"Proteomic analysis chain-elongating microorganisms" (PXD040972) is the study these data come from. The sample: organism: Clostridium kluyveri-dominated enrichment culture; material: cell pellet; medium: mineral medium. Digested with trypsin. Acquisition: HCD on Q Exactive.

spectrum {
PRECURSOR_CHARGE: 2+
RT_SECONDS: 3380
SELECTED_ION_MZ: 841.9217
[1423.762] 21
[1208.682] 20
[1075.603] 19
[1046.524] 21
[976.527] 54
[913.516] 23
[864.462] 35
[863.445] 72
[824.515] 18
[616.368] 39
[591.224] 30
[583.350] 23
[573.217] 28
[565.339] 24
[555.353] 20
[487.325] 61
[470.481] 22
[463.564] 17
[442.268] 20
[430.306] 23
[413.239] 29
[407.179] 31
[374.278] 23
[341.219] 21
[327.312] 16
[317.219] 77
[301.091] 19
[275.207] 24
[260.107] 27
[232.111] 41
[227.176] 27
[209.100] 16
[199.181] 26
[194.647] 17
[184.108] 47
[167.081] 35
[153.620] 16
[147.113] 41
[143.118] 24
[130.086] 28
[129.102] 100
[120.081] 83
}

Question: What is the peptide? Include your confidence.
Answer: QMFNSVISSGEDIKK
ID confidence: firm, 99%
Alternative assignments: none

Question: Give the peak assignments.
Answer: 120.081 = imm. F; 129.102 = y1-H2O+; 130.086 = y1-NH3+; 147.113 = y1+; 232.111 = a2+; 260.107 = b2+; 275.207 = y2+; 407.179 = b3+; 591.224 = b5-NH3+; 863.445 = y8+; 976.527 = y9+; 1075.603 = y10+; 1423.762 = y13+

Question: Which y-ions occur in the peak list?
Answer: y1, y2, y8, y9, y10 and y13.